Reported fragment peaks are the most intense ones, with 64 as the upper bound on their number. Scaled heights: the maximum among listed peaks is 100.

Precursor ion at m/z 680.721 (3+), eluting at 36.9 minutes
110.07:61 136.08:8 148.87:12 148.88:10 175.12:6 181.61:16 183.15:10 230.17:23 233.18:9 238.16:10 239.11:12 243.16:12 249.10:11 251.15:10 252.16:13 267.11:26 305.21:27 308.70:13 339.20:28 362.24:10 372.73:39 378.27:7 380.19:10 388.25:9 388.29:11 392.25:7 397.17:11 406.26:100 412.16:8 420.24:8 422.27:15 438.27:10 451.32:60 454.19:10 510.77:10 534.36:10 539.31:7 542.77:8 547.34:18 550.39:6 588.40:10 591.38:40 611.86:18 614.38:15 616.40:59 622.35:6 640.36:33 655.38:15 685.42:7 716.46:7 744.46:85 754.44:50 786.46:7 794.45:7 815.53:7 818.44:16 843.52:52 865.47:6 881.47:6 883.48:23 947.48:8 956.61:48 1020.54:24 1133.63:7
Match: (+304.21)-TPIQVLHEYGM(+15.99)K(+304.21) - 99%
Source protein: Interferon-inducible double-stranded RNA-dependent protein kinase activator A (PRKRA, O75569) | Stretches of unproven order: P2-I3, G10-M11
Explained peaks:
110.07 61 imm H
136.08 8 imm Y
148.87 12 ?
148.88 10 ?
175.12 6 ?
181.61 16 ?
183.15 10 ?
230.17 23 ?
233.18 9 ?
238.16 10 ?
239.11 12 internal-HE-CO
243.16 12 ?
249.10 11 internal-HE-H2O
251.15 10 internal-LH
252.16 13 ?
267.11 26 internal-HE
305.21 27 tag ion
308.70 13 ?
339.20 28 internal-PIQ
362.24 10 ?
372.73 39 ?
378.27 7 a1
380.19 10 internal-LHE
388.25 9 ?
388.29 11 ?
392.25 7 ?
397.17 11 ?
406.26 100 b1
412.16 8 ?
420.24 8 ?
422.27 15 ?
438.27 10 internal-PIQV
451.32 60 y1
454.19 10 ?
510.77 10 y6-CH4SO++
534.36 10 y2-CH4SO
539.31 7 ?
542.77 8 y6++
547.34 18 b7++
550.39 6 ?
588.40 10 a3
591.38 40 y3-CH4SO
611.86 18 b8++
614.38 15 ?
616.40 59 b3
622.35 6 ?
640.36 33 ?
655.38 15 y3
685.42 7 ?
716.46 7 a4
744.46 85 b4
754.44 50 y4-CH4SO
786.46 7 ?
794.45 7 ?
815.53 7 a5
818.44 16 y4
843.52 52 b5
865.47 6 ?
881.47 6 ?
883.48 23 y5-CH4SO
947.48 8 y5
956.61 48 b6
1020.54 24 y6-CH4SO
1133.63 7 y7-CH4SO

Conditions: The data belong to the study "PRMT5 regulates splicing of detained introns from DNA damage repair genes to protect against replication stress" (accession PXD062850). Species: Homo sapiens. Sample conditions: material: Merkel cell carcinoma cells. Proteins were proteolysed with trypsin. Fragmentation: HCD; instrument: Orbitrap Eclipse.